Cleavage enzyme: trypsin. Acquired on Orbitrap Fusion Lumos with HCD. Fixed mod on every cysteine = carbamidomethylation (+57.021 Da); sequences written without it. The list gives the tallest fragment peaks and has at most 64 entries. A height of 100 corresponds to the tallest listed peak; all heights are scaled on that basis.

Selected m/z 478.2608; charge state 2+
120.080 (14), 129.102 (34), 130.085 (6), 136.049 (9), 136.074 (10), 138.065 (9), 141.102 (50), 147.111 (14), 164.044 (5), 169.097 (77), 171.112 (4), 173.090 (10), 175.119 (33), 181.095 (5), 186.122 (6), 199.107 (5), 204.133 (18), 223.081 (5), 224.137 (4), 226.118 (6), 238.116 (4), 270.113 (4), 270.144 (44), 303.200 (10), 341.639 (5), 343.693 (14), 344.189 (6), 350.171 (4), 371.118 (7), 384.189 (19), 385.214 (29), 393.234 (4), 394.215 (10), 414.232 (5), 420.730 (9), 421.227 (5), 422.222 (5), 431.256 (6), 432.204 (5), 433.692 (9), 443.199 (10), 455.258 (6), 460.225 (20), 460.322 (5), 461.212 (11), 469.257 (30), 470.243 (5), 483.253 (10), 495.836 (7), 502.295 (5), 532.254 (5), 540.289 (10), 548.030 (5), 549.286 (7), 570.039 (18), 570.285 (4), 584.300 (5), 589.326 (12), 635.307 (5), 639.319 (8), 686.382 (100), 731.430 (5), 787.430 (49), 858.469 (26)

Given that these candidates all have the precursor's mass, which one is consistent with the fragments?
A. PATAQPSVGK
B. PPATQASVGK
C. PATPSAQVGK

C: PATPSAQVGK. Count of matched b and y ions: 10 for A, 5 for B and 13 for C.

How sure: firm
Labelled peaks:
y_1-H2O 129.102
y_1-NH3 130.085
a_2 141.102
y_1 147.111
b_2 169.097
internal-TP-CO 171.112
internal-AT 173.090
internal-TP-H2O 181.095
y_2-H2O 186.122
internal-TP 199.107
y_2 204.133
b_3 270.144
y_3 303.200
y_7(2+) 343.693
y_8-H2O(2+) 385.214
y_8(2+) 394.215
y_4-NH3 414.232
y_9-H2O(2+) 420.730
y_9-NH3(2+) 421.227
y_4 431.256
precursor-H2O(2+) 469.257
internal-PSAQV 483.253
y_5 502.295
y_6 589.326
b_7-H2O 635.307
y_7 686.382
y_8 787.430
y_9 858.469